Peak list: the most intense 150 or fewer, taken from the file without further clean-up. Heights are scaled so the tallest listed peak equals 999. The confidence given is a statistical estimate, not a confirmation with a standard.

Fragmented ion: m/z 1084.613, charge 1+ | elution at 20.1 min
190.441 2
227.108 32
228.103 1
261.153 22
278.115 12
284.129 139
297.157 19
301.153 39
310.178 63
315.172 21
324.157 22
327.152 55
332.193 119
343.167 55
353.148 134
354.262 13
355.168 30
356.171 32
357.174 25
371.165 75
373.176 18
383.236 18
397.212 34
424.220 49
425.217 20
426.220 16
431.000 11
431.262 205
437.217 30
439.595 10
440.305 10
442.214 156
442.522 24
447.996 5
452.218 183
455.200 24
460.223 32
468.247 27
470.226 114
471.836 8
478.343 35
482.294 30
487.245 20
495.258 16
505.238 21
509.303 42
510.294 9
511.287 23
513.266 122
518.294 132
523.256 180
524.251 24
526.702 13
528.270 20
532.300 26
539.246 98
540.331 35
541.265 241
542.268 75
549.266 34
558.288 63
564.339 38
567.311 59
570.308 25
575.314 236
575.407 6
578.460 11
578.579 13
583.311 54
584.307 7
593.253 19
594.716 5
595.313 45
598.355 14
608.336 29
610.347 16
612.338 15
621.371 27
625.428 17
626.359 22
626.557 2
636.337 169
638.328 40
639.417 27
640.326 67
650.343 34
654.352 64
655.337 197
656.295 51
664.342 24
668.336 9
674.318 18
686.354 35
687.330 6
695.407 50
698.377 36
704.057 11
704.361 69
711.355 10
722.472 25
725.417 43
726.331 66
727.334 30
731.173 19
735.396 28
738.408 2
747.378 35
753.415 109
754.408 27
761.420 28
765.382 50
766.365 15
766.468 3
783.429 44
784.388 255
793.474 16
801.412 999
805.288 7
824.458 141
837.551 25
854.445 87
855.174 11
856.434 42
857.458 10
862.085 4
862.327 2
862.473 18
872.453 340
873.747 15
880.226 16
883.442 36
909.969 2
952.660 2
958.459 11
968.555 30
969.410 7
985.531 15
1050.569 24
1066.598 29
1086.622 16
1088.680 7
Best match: VLAPEGSVANK, very strong
Modifications: none
Formula: C47H81N13O16
Calculated monoisotopic mass: 1083.5924 Da
Intensity explained: 53%
Backbone bonds with an ion: 9 of 10
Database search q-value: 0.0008
Neutral mass: 1083.606 Da
Order not fixed by the main ion series: N10-K11
Explained peaks:
261.15,y2+
332.19,y3+
431.26,y4+
518.29,y5+
575.31,y6+
704.36,y7+
801.41,y8+
872.45,y9+
985.53,y10+
510.29,b5+
567.31,b6+
654.35,b7+
753.42,b8+
824.46,b9+
558.29,y6-NH3+
686.35,y7-H2O+
687.33,y7-NH3+
784.39,y8-NH3+
854.45,y9-H2O+
636.34,b7-H2O+
735.40,b8-H2O+
482.29,a5+
626.36,a7+
725.42,a8+
1066.60,prec-H2O+
284.13,int PEG
315.17,int GSVA
355.17,int APEG
373.18,int EGSV
470.23,int PEGSV
541.27,int PEGSVA
542.27,int PEGSVA 13C
754.41,b8+ 13C

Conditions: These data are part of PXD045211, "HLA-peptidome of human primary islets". Sample origin: Homo sapiens. The spectra come from peptides that were not subjected to protease digestion. Analysis was carried out on timsTOF SCP.